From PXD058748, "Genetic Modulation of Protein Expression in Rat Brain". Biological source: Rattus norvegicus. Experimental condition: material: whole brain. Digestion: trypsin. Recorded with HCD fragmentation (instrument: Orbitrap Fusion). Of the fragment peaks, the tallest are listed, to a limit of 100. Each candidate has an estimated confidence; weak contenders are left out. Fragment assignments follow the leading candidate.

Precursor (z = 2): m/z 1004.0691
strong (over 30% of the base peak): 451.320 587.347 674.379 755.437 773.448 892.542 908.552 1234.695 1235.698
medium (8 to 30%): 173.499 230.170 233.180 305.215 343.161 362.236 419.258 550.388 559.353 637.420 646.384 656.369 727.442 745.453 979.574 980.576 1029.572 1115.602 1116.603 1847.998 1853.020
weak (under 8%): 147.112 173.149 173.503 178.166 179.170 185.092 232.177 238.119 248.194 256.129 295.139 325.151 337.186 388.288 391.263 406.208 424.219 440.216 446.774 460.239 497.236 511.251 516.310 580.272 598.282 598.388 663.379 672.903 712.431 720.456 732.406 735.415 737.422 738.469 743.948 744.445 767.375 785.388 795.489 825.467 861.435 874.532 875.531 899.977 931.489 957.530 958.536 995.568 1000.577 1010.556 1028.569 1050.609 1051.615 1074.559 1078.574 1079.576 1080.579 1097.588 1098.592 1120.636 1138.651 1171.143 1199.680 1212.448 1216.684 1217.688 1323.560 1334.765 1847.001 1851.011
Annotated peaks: 185.092 internal PS, 238.119 internal PAS-H2O, 256.129 internal PAS, 305.215 cleaved tag, 343.161 internal PSAS, 362.236 b1, 391.263 a2, 419.258 b2, 440.216 internal PSASP, 451.320 y1, 497.236 internal PSASPG, 516.310 b3, 550.388 y2, 559.353 a4, 587.347 b4, 637.420 y3, 646.384 a5, 656.369 b5-H2O, 674.379 b5, 720.456 y4-H2O, 737.422 y13-H2O^2+, 738.469 y4, 745.453 a6, 755.437 b6-H2O, 773.448 b6, 795.489 y5, 874.532 y6-H2O, 875.531 y6-H2O M+1, 892.542 y6, 957.530 b8, 958.536 b8 M+1, 979.574 y7, 980.576 y7 M+1, 995.568 parent-NH3^2+, 1000.577 a9, 1010.556 b9-H2O, 1028.569 b9, 1050.609 y8, 1097.588 b10-H2O, 1098.592 b10-H2O M+1, 1115.602 b10, 1216.684 y10-H2O, 1217.688 y10-H2O M+1, 1234.695 y10
Peptide call: [+304.2071]-GGPASVPSASPGTSVK[+304.2071]
Estimated confidence: 0.99
Calculated mass: 2006.1293 Da | Precursor mass error: -2.8 ppm | Explained intensity: 66% | Measured neutral mass: 2006.124 Da | Order not shown by the fragments: P7-S8